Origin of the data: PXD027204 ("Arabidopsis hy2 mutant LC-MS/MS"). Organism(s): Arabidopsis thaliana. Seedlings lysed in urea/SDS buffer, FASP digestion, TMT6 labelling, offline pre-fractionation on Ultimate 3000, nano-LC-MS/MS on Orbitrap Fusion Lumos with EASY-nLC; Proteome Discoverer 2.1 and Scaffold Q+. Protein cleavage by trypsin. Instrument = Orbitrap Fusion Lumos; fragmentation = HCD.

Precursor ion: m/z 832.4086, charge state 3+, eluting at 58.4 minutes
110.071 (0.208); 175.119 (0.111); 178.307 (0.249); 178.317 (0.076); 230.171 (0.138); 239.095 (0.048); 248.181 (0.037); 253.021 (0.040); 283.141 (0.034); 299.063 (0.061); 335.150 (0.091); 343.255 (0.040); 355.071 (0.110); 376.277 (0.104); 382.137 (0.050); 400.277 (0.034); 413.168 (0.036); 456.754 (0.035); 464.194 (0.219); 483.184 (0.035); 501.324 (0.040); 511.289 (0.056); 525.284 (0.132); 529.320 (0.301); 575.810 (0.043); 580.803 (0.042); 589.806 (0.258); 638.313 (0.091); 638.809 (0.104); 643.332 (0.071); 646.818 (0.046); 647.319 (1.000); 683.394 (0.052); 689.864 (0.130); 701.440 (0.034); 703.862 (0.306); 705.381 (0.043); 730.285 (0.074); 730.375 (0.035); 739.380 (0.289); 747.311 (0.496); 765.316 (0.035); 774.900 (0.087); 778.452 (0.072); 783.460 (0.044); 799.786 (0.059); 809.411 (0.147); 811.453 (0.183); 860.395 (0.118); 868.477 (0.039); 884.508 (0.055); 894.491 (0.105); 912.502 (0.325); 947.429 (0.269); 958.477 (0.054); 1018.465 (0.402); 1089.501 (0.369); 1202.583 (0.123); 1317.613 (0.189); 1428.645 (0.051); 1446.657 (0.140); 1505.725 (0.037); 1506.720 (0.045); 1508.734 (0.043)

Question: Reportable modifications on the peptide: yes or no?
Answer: Yes - a TMT 6/10/11-plex tag on the N-terminus and carbamidomethylation on C20.

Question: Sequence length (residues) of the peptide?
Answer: Length: 21 residues.

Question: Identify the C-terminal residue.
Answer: It is arginine (R).

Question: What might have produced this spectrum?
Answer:
* (+229.16)-IGEPGQTHEDLAASLPADEC(+57.02)R: 0.99

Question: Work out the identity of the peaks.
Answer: y1+ at 175.12; y2+ at 335.15; y3+ at 464.19; y6+ at 747.31; y7+ at 860.40; y8+ at 947.43; y9+ at 1018.47; y10+ at 1089.50; y11+ at 1202.58; y12+ at 1317.61; y13+ at 1446.66; b1+ at 343.26; b2+ at 400.28; b3+ at 529.32; b5+ at 683.39; b6+ at 811.45; b7+ at 912.50; b8++ at 525.28; b9++ at 589.81; b10++ at 647.32; b11++ at 703.86; b12++ at 739.38; b13++ at 774.90; y6-NH3+ at 730.29; y13-H2O+ at 1428.65; b7-H2O+ at 894.49; b9-H2O++ at 580.80; b10-H2O++ at 638.31; b10-NH3++ at 638.81; b12-H2O++ at 730.38; b14-H2O++ at 809.41; a3+ at 501.32; a6+ at 783.46; a7+ at 884.51; int(PGQ) at 283.14; int(HED) at 382.14; int(PADE) at 413.17; int(THED) at 483.18; immonium H at 110.07; intact tag at 230.17

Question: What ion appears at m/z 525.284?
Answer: m/z: 525.284 | Ion: b8++ | Description: the first 8 residues (IGEPGQTH), charge 2+

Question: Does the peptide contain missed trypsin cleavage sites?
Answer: Zero missed sites.

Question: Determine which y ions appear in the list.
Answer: y1, y2, y3, y6, y7, y8, y9, y10, y11, y12 and y13.

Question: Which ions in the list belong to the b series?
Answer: b1, b2, b3, b5, b6, b7, b8, b9, b10, b11, b12 and b13.